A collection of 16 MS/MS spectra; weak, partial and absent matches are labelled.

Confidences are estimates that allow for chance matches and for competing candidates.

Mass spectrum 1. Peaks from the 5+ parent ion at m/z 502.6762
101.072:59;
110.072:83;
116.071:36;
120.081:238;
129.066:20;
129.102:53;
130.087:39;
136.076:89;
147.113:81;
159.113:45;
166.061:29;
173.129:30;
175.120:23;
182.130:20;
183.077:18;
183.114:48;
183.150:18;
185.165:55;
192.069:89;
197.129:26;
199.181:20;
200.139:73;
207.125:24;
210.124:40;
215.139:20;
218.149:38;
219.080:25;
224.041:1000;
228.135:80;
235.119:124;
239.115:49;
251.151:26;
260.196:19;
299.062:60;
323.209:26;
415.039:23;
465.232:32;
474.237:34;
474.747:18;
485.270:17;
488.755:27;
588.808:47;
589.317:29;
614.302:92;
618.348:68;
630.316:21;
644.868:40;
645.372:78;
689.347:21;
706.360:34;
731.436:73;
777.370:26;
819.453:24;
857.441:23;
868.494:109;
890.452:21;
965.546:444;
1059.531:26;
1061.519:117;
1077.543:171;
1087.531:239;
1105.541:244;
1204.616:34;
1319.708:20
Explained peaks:
y8	965.546
b10	1105.541
b10-H2O	1087.531
a10	1077.543
y7	868.494
b5	614.302
Y immonium	136.076
H immonium	110.072
y1	147.113
internal LGG	228.135
y6	731.436
y5	618.348
Q immonium	101.072
y1-H2O	129.102
y11-NH3^2	644.868
y1-NH3	130.087
b8^2	474.237
b11	1204.616
b8-H2O^2	465.232
b6	777.370
b7	890.452
y2	260.196
Peptide: ERRGDYLGGTVQVIPHITNE(me)LK [0.85] or something else [0.15]

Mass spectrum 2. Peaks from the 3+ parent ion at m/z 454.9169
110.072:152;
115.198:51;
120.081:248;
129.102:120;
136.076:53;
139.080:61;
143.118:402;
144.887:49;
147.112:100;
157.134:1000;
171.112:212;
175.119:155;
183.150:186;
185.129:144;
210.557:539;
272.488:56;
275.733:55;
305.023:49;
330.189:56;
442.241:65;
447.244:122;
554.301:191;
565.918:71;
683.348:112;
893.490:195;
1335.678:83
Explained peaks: nothing assigned
Peptide: none found

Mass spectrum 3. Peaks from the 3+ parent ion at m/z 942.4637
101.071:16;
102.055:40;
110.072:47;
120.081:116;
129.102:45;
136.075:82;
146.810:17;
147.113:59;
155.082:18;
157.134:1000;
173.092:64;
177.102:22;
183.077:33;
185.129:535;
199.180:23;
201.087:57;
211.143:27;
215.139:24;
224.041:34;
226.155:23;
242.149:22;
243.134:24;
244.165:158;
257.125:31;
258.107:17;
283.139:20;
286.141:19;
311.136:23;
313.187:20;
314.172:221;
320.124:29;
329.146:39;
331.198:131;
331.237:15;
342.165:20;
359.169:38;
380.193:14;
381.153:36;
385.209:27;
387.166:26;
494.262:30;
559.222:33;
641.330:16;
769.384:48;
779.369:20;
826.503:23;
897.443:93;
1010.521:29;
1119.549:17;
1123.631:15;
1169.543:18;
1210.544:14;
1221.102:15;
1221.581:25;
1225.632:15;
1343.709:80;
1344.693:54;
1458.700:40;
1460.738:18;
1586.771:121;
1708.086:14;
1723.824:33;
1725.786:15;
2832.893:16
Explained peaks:
a2	157.134
b2	185.129
b3	314.172
y2	244.165
y3	331.198
y14	1586.771
F immonium	120.081
y7	897.443
Y immonium	136.075
y11	1343.709
internal EA-CO	173.092
y1	147.113
internal EA	201.087
y6	769.384
H immonium	110.072
y1-H2O	129.102
y12	1458.700
E immonium	102.055
internal HGAN(deam)	381.153
internal EA-H2O	183.077
y15	1723.824
internal QQ	257.125
y4	494.262
y8	1010.521
internal GFD	320.124
b4	385.209
b12-H2O	1221.581
internal IE-CO	215.139
internal IE	243.134
internal FY	311.136
y2-H2O	226.155
internal IQ	242.149
y3-H2O	313.187
internal GVE	286.141
internal EAG	258.107
y5	641.330
Q immonium	101.071
y22^2	1221.102
y9	1123.631
internal EIH	380.193
Peptide: AIEAGFDGVEIHGAN(deam)GYLIQQFYSPK [0.90]

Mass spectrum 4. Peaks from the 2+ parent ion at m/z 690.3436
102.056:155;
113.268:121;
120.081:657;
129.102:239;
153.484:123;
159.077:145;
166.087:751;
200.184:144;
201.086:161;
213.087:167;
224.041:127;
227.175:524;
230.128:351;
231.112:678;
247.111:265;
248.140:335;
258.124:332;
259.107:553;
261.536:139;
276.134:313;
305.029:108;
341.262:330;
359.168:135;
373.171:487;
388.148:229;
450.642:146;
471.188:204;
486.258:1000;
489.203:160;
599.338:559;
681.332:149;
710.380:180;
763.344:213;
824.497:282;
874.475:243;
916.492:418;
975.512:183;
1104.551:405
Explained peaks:
y4	486.258
F immonium	120.081
y5	599.338
b2-NH3	259.107
internal IL	227.175
y3	373.171
b9	1104.551
a2	248.140
b2-H2O	258.124
b2	276.134
y7	874.475
y1-H2O	129.102
b3-NH3	388.148
b6-H2O	763.344
y8	975.512
y6-NH3	710.380
b4-NH3	489.203
E immonium	102.056
p-H2O^2	681.332
Peptide: QFETFQILN(-nh3)EK [0.75] or something else [0.25]

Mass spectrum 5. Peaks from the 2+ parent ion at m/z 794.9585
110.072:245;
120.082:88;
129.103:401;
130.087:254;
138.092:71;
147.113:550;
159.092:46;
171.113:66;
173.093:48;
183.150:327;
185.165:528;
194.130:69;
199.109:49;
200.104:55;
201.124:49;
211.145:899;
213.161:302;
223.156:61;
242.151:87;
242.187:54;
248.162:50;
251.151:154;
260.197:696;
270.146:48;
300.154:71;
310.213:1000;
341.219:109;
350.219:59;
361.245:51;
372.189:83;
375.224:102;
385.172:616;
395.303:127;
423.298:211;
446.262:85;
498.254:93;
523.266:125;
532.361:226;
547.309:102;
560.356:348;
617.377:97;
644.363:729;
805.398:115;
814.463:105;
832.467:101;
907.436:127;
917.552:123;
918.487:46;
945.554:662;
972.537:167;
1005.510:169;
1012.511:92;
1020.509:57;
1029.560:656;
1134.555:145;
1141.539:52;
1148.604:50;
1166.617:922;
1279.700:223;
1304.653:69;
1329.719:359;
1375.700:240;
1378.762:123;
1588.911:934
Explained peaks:
b3	310.213
p	1588.911
y12	1166.617
b2	211.145
y6	644.363
y2	260.197
b10	945.554
y11	1029.560
internal PTAD	385.172
y1	147.113
internal LV-CO	185.165
y1-H2O	129.103
b14	1329.719
b5	560.356
a2	183.150
internal LV	213.161
y1-NH3	130.087
H immonium	110.072
a5	532.361
y13	1279.700
b4	423.298
y10	972.537
internal LH	251.151
a4	395.303
a10	917.552
y14	1378.762
y8	814.463
y3	375.224
y5	547.309
b9	832.467
b6	617.377
internal PTADI	498.254
y4	446.262
internal ADI	300.154
internal GI	171.113
internal LH-CO	223.156
internal VLH	350.219
y2-H2O	242.187
y12-H2O	1148.604
internal PT	199.109
internal PTA	270.146
internal TA	173.093
Peptide: PLVLHGGTGIPTADIK [0.99]

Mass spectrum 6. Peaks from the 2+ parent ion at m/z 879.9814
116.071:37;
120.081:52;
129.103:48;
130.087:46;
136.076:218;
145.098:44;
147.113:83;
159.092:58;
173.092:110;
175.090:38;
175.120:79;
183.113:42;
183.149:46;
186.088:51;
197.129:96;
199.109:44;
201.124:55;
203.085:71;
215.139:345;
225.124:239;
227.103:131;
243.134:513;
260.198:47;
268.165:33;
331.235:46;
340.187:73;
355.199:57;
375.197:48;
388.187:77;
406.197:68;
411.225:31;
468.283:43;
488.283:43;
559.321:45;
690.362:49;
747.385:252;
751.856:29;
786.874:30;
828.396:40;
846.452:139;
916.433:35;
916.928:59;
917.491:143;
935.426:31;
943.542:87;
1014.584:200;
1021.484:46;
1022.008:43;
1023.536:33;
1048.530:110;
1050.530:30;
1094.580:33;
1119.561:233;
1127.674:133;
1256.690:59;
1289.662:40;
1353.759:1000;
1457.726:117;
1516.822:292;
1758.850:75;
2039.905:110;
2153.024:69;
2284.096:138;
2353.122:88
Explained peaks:
y12	1353.759
b2	243.134
a2	215.139
y13	1516.822
b2-H2O	225.124
Y immonium	136.076
y9	1014.584
y10	1127.674
internal PE	227.103
y8	943.542
y1	147.113
b3-H2O	388.187
internal PEL	340.187
b3	406.197
y11	1256.690
y1-H2O	129.103
y2	260.198
y3	331.235
y1-NH3	130.087
internal PE-CO	199.109
a1	116.071
internal PELA	411.225
Peptide: E(me)VYPELAEQLELAIK [0.90]

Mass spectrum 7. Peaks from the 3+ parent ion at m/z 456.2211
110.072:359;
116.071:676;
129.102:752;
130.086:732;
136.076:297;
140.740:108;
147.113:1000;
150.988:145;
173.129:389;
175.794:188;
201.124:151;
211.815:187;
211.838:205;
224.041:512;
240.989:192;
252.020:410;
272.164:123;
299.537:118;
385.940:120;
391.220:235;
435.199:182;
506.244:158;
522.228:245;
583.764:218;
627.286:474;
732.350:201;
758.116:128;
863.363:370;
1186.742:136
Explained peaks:
y1	147.113
y1-H2O	129.102
y1-NH3	130.086
y10^2	627.286
a2	173.129
Y immonium	136.076
internal SYRD	522.228
y3	391.220
y9^2	583.764
y6	732.350
internal YRD	435.199
y4	506.244
b2	201.124
y2-H2O	272.164
Peptide: LSYRDPEDTE(me)K [0.90]

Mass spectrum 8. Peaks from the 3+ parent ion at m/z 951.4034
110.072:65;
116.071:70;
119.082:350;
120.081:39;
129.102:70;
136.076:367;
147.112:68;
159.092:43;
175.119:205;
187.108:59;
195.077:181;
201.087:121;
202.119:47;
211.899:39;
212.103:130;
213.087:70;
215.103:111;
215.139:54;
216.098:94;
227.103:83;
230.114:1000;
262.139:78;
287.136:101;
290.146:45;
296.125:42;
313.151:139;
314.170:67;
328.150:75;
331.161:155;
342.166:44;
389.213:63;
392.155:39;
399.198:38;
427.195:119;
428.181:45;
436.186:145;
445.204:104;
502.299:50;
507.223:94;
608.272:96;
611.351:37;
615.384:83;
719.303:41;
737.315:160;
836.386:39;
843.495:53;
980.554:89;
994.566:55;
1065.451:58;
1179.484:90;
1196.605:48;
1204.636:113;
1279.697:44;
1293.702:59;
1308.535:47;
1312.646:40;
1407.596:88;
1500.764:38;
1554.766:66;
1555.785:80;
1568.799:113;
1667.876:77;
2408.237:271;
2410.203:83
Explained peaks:
Y immonium	136.076
y6	737.315
y3	436.186
b2	201.087
y5	608.272
y4	507.223
y10	1179.484
y12	1407.596
y2	262.139
y1-H2O	129.102
y1	147.112
b3	314.170
y9	1065.451
y11	1308.535
y5-NH3^2	296.125
y6-H2O	719.303
y7	836.386
Peptide: AEIEMMD[+14.0157]AYDYVVENDNVETAC[+71.0371]DK [0.15] or AEIEMMDAYD[+14.0157]YVVENDNVETAC[+71.0371]DK [0.15] or AEIE[+14.0157]MMDAYDYVVENDNVETAC[+71.0371]DK [0.05] or something else [0.65]

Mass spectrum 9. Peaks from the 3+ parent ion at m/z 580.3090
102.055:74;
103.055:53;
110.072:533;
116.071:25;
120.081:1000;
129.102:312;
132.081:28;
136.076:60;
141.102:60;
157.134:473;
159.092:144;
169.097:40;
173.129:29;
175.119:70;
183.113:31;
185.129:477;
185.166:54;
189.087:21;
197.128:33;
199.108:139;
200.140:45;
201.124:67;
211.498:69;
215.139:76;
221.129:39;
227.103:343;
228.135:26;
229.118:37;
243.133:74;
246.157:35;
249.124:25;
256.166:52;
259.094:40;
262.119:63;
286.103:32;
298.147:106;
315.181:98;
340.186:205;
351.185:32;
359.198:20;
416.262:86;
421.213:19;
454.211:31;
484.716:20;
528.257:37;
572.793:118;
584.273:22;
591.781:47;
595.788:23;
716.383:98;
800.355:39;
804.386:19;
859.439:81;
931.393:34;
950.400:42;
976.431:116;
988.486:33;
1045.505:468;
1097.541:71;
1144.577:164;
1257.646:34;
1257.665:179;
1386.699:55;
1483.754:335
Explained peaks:
H immonium	110.072
b2	185.129
a2	157.134
y9	1045.505
internal PE	227.103
y13	1483.754
internal PEI	340.186
y11	1257.665
y10	1144.577
internal PE-CO	199.108
y10^2	572.793
y6	716.383
y4	416.262
y7	859.439
internal EI-CO	215.139
internal EI	243.133
E immonium	102.055
y1	175.119
Y immonium	136.076
internal AP-CO	141.102
y12	1386.699
b3	256.166
internal AP	169.097
y2	246.157
y8	988.486
Peptide: ALAPEIVGEE(me)HYAVAR [0.85] or something else [0.15]

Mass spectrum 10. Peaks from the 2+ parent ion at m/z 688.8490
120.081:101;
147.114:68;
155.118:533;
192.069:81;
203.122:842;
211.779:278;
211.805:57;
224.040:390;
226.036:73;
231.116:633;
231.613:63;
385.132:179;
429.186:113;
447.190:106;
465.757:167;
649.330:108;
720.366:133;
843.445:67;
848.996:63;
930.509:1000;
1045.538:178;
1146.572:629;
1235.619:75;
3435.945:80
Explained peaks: nothing assigned
Peptide: no peptide assigned

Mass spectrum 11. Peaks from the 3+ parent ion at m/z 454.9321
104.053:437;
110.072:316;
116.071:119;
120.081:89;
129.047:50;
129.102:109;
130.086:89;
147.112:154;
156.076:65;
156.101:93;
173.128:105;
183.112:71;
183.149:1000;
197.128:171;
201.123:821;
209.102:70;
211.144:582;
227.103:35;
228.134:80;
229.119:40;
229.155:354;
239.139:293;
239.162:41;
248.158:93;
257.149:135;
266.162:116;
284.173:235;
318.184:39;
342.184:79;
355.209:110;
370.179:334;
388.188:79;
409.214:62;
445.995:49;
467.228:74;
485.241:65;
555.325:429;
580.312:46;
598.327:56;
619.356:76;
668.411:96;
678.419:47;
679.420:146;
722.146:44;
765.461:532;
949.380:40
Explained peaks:
internal PL-CO	183.149
internal IS	201.123
internal PL	211.144
y7	765.461
M immonium	104.053
y5	555.325
a2	229.155
b3-H2O	370.179
H immonium	110.072
b2-H2O	239.139
y2	284.173
y1	147.112
b2	257.149
a1	116.071
y2-H2O	266.162
y3	355.209
y1-H2O	129.102
internal IS-CO	173.128
y6	668.411
y1-NH3	130.086
b3	388.188
internal LMP	342.184
internal PISLAH	619.356
b4-H2O	467.228
internal IS-H2O	183.112
internal AH	209.102
b4	485.241
b5	598.327
b5-H2O	580.312
Peptide: E(me)LMPLPISLAHK [0.90]

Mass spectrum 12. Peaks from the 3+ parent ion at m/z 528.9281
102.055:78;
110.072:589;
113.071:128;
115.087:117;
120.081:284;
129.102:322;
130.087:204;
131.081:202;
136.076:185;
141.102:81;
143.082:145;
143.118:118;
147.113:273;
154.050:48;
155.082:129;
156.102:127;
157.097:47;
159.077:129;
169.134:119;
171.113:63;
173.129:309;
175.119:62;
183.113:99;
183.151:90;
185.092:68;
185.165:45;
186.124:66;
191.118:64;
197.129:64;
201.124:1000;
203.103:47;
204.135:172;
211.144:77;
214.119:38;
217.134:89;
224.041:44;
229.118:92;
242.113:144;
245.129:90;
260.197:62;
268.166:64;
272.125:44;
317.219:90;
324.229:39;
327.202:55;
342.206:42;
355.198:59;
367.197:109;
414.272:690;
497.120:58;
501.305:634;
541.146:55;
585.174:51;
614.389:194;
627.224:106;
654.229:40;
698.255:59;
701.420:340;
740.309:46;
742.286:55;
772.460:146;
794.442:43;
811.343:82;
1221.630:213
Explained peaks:
y4	414.272
y5	501.305
y7	701.420
y1-H2O	129.102
y1	147.113
y1-NH3	130.087
a2	131.081
y6	614.389
y8	772.460
b3-H2O	242.113
b2	159.077
y3	317.219
internal PGL	268.166
y2	260.197
internal ISPG	355.198
b7	742.286
y7-H2O^2	342.206
Peptide: GTTTEDIAASISPGLK with an aluminium ion in place of three protons (+23.958 Da) (unlocalised) [0.90]

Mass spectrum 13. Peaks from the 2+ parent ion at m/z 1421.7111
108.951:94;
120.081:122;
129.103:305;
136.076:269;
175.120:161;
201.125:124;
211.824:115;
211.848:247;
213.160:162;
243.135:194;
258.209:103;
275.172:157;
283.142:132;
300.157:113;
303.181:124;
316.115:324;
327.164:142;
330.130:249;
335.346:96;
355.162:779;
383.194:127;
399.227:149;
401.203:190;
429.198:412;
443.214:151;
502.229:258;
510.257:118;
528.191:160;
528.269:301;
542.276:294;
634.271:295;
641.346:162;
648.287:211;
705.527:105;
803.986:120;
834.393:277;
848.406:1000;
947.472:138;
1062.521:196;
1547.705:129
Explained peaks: nothing assigned
Peptide: unassigned

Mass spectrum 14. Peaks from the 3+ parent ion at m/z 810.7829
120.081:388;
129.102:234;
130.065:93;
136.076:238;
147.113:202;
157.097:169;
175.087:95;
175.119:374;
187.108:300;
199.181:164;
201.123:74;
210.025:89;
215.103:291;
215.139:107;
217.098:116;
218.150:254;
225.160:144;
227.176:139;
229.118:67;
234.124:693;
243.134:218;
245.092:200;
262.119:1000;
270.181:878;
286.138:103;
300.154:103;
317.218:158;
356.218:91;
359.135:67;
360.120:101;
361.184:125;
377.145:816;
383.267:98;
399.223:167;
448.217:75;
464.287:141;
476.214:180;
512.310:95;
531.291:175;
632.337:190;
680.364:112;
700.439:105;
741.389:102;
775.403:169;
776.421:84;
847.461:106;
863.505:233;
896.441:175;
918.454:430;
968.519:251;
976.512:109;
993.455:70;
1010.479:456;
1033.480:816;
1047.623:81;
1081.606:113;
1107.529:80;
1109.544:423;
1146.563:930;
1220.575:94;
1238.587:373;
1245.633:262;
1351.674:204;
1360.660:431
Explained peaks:
y2	218.150
b10	968.519
Y immonium	136.076
y1-H2O	129.102
y8	863.505
y1	147.113
y3	317.218
b11	1081.606
y7	700.439
b7	741.389
y10	1047.623
y2-NH3	201.123
Peptide: AARE(me)EGILGGISSGAAIYAALQVAK [0.15] or AAREE(me)GILGGISSGAAIYAALQVAK [0.15] or AAR(me)EEGILGGISSGAAIYAALQVAK [0.10] or something else [0.60]

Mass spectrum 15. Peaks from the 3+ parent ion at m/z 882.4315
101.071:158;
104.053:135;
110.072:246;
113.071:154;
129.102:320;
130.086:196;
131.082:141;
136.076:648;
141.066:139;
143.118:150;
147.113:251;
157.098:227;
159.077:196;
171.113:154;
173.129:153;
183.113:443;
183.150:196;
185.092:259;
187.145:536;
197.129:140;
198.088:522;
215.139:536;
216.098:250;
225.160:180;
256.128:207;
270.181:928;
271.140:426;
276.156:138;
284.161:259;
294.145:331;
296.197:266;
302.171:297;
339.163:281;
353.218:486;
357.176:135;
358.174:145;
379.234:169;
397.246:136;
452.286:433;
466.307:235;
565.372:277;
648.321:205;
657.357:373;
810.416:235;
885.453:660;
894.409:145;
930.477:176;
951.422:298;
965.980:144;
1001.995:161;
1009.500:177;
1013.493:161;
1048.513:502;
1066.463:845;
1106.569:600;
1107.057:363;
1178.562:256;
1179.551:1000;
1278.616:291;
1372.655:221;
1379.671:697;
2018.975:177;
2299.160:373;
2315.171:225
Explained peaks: nothing assigned
Peptide: not identified

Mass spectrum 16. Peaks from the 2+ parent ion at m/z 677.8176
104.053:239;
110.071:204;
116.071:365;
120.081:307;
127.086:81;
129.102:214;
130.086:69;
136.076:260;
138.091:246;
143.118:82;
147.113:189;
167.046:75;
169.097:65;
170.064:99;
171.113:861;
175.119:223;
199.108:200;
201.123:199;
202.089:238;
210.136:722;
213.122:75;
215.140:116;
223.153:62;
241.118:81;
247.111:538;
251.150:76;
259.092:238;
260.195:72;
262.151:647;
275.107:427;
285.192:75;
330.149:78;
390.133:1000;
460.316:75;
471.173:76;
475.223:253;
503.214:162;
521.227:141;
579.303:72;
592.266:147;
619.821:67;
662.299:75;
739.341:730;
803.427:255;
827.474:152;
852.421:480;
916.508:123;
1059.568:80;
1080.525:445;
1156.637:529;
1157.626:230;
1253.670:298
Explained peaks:
b3	390.133
y7	739.341
y2	262.151
a2	247.111
y8	852.421
y10	1080.525
b2	275.107
F immonium	120.081
a4	475.223
M immonium	104.053
internal E(me)D	259.092
y1	175.119
b4	503.214
y6	592.266
y5	521.227
Peptide: ME(me)DIIFAGSDSR [0.90]

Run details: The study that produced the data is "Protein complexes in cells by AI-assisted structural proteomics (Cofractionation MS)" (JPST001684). Sample organism: Bacillus subtilis subsp. subtilis str. 168. The digestion used trypsin. The instrument used was Q Exactive.